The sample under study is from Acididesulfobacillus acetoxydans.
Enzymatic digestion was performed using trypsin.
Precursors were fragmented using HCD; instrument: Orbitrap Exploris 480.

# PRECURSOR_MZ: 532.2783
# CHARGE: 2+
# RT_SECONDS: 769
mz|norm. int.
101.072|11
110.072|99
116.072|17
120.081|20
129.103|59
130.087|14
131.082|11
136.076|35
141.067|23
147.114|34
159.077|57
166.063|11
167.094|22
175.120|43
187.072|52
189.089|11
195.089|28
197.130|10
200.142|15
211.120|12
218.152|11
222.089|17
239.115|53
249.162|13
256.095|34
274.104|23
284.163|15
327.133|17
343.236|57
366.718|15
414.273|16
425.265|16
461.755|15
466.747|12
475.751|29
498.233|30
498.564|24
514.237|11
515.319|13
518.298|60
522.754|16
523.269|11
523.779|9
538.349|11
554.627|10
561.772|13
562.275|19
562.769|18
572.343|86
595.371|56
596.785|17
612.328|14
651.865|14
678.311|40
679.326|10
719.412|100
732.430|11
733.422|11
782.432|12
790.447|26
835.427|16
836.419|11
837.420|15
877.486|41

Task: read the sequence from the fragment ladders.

A neutral mass of 1062.542 Da follows from the precursor at m/z 532.2783 with charge 2+.

With water plus a proton (19.018) as the starting point, the y ladder from the C-terminus reads:
y1 147.114: +128.096 = K
y3 343.236: +196.122 = a gap that could be P + V
y4 414.273: +71.037 = A
y5 515.319: +101.046 = T
y6 572.343: +57.024 = G
y7 719.412: +147.069 = F
y8 790.447: +71.035 = A
y9 877.486: +87.039 = S
End of the y ladder to MH+: 186.06 = a gap that could be W, or A + D, or E + G

Reading the b ions from the N-terminus, with a proton (1.007) as the start:
b(n) 187.072: +186.065 = a gap that could be W, or A + D, or E + G
b(n) 274.104: +87.032 = S

Combined: {186.065}SAFGTA{196.122}K. These steps give only the mass of each gap.

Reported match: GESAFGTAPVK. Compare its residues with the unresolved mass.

GE weighs 186.064, for the gap of 186.065.
PV weighs 196.121, for the gap of 196.122.
Whole peptide: calculated 1062.535 Da, measured 1062.542.

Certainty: confident, 99%
Identified fragments:
y7+ 719.412
y6+ 572.343
y1-H2O+ 129.103
y3+ 343.236
a2+ 159.077
b2+ 187.072
y9+ 877.486
b3-H2O+ 256.095
y1+ 147.114
y8+ 790.447
b3+ 274.104
imm. F 120.081
b4-H2O+ 327.133
y4+ 414.273
y1-NH3+ 130.087
y5-H2O++ 249.162
y5+ 515.319
prec-H2O++ 523.269